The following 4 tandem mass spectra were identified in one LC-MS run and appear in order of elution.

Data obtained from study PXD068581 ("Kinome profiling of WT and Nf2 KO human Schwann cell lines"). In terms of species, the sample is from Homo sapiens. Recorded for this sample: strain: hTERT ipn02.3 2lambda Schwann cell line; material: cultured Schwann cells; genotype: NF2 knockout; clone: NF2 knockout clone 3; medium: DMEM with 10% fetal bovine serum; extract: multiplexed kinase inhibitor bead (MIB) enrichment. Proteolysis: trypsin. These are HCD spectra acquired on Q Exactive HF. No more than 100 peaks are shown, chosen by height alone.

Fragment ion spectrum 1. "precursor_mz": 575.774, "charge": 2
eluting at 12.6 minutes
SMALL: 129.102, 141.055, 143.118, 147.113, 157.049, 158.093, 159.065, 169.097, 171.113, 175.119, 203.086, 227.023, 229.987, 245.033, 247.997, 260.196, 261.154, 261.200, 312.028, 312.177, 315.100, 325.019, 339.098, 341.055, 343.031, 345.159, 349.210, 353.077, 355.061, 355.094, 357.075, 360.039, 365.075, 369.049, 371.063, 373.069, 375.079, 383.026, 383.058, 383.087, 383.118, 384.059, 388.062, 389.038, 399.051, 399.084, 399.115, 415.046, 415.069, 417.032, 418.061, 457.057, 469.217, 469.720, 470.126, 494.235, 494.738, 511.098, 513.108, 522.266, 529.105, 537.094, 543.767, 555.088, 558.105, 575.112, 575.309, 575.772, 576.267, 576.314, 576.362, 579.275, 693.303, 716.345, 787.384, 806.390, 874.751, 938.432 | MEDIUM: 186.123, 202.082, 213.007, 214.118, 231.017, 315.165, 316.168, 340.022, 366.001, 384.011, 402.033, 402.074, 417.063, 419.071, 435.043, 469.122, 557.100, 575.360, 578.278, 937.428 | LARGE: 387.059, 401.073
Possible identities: {"NVMIDHEHR": "85%"}
Intensity explained: 14%; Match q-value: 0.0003; Order not fixed by the main ion series: N1-V2, H6-E7
Annotation:
158.093 y1-NH3
175.119 y1
186.123 a2
214.118 b2
312.177 y2
345.159 b3
469.217 y7^2+
469.720 y7^2+ isotope
575.772 precursor^2+
578.278 y4
693.303 y5
806.390 y6
937.428 y7
938.432 y7 isotope

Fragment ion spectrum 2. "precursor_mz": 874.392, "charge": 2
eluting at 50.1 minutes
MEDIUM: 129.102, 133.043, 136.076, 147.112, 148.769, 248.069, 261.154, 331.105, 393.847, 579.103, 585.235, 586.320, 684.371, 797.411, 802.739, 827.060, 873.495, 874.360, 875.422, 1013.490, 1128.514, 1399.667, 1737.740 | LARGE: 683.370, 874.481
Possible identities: {"C[Carbamidomethyl]STASIDSENPPDLNK": "99%"}
Intensity explained: 60%; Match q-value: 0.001; Order not fixed by the main ion series: C1-S2, A4-I6, S8-E9, P12-L14
Annotation:
129.102 y1-H2O
133.043 a1
147.112 y1
248.069 b2
261.154 y2
331.105 b3-H2O
586.320 y5
683.370 y6
684.371 y6 isotope
797.411 y7
1013.490 y9
1128.514 y10
1399.667 y13

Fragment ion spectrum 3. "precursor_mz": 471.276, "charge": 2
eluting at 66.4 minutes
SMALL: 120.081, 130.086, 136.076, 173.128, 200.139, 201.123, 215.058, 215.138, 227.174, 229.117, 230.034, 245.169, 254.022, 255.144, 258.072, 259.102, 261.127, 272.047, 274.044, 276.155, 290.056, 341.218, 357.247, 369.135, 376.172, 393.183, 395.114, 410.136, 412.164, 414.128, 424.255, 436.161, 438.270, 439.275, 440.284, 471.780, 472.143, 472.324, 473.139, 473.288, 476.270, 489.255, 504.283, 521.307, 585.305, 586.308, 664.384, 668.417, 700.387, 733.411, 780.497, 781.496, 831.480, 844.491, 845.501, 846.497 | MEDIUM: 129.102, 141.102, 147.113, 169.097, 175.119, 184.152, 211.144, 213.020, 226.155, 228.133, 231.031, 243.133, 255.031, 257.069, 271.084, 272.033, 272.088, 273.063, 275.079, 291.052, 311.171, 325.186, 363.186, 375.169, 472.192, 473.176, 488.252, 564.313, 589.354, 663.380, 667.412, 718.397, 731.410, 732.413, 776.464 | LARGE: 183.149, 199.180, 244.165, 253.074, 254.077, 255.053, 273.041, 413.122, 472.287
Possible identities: {"PLNIM[Oxidation]IPK": "99%"}
Intensity explained: 24%; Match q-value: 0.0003; Order not fixed by the main ion series: none
Annotation:
129.102 y1-H2O
130.086 y1-NH3
147.113 y1
183.149 a2
184.152 a2 isotope
211.144 b2
226.155 y2-H2O
244.165 y2
245.169 y2 isotope
325.186 b3
357.247 y3
438.270 b4
439.275 precursor-CH4SO^2+
440.284 y4-CH4SO
504.283 y4
521.307 b5-CH4SO
585.305 b5
667.412 y6-CH4SO
668.417 y6-CH4SO isotope
731.410 y6
732.413 y6 isotope
733.411 y6 2nd isotope
780.497 y7-CH4SO
844.491 y7
845.501 y7 isotope
846.497 y7 2nd isotope

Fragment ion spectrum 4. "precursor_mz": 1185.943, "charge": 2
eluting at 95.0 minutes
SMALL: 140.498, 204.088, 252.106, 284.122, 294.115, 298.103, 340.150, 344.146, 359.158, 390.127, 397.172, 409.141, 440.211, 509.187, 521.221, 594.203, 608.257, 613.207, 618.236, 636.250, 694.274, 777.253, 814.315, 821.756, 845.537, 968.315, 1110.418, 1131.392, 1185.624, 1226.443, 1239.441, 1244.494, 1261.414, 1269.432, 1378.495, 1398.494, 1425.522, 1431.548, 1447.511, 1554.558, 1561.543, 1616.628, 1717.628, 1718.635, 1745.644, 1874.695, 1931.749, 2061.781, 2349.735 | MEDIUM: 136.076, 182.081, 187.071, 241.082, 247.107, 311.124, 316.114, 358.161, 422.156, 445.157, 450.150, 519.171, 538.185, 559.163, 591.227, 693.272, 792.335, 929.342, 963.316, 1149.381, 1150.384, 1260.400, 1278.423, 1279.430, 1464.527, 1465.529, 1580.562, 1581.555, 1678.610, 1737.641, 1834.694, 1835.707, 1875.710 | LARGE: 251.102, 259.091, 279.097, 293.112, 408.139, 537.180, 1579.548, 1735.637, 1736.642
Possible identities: {"DYEEVGVDSVEGEGEEEGEEY plus a sodium ion in place of a proton (+21.982 Da), site not determined": "90%"}
Annotation:
136.076 imm Y
182.081 y1
187.071 int. EG
241.082 int. EE-H2O
251.102 a2
252.106 a2 isotope
259.091 int. EE
279.097 b2
293.112 y2-H2O
294.115 y2-H2O isotope
298.103 int. EGE-H2O
311.124 y2
316.114 int. EGE
340.150 int. EEV-H2O
358.161 int. EEV
390.127 b3-H2O
408.139 b3
409.141 b3 isotope
422.156 y3-H2O
445.157 int. EGEE
509.187 a4
519.171 b4-H2O
521.221 int. YEEV
537.180 b4
538.185 b4 isotope
608.257 a5
618.236 b5-H2O
636.250 b5
693.272 b6
694.274 b6 isotope
777.253 y6
792.335 b7
963.316 y8
1149.381 y10
1150.384 y10 isotope
1260.400 y11-H2O
1261.414 y11-H2O isotope
1278.423 y11
1279.430 y11 isotope
1464.527 y13
1465.529 y13 isotope
1561.543 y14-H2O
1579.548 y14
1580.562 y14 isotope
1581.555 y14 2nd isotope
1678.610 y15
1717.628 y16-H2O
1718.635 y16-H2O isotope
1735.637 y16
1736.642 y16 isotope
1737.641 y16 2nd isotope
1745.644 b16
1834.694 y17
1835.707 y17 isotope
1874.695 b17
1875.710 b17 isotope